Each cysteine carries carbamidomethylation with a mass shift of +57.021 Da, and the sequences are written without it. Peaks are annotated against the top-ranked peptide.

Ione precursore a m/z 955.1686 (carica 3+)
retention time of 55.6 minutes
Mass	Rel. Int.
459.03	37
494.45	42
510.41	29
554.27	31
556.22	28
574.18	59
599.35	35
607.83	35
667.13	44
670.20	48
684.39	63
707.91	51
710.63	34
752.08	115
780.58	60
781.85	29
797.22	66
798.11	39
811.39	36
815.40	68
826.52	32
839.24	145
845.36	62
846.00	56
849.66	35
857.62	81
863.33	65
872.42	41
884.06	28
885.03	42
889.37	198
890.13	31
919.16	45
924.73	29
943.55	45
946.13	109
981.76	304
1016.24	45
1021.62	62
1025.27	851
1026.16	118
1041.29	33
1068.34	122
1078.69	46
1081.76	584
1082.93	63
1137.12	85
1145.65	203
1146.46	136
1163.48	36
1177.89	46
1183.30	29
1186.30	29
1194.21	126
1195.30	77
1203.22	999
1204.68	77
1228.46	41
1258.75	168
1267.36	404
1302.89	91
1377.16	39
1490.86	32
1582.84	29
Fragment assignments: y4 (494.45), y9 (1078.69), y13 (1490.86), y15++ (846.00), y16++ (889.37), y17++ (946.13), y18++ (981.76), y19++ (1025.27), y20++ (1081.76), y21++ (1145.65), y22++ (1203.22), y23++ (1267.36), y24++ (1302.89), b6 (574.18), b8 (815.40), y22-H2O++ (1194.21), y23-H2O+++ (839.24), b6-H2O (556.22), b11-H2O (1068.34), y21-NH3++ or y21-H2O++ (1137.12)
Match: SGDAQDQLSAISEALSLVVENNKIYAK
Confidence: high
Chemical formula: C123H203N33O45 | Precursor error: +8.0 ppm | Explained intensity: 66% | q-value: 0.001 | Precursor neutral mass: 2862.484 Da

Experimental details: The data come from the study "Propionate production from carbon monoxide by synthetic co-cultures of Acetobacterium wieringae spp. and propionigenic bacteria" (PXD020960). Organisms in this study: Acetobacterium wieringae and Anaerotignum neopropionicum DSM 3847. Recorded for this sample: strain: Acetobacterium wieringae strain JM + Anaerotignum neopropionicum DSM 3847; material: cell pellet; treatment: carbon monoxide with 20 mM acetate; medium: basal medium with 1 mM formate, 0.1 g/L yeast extract, 20 mM acetate, CO/N2/CO2 (50:30:20) headspace; time: day 4; extract: SDS lysate, in-gel trypsin digest; fraction: gel slice 1. Digestion was done with trypsin. Instrument: LTQ Orbitrap; fragmentation: CID. Fragment tolerance: 0.5 m/z.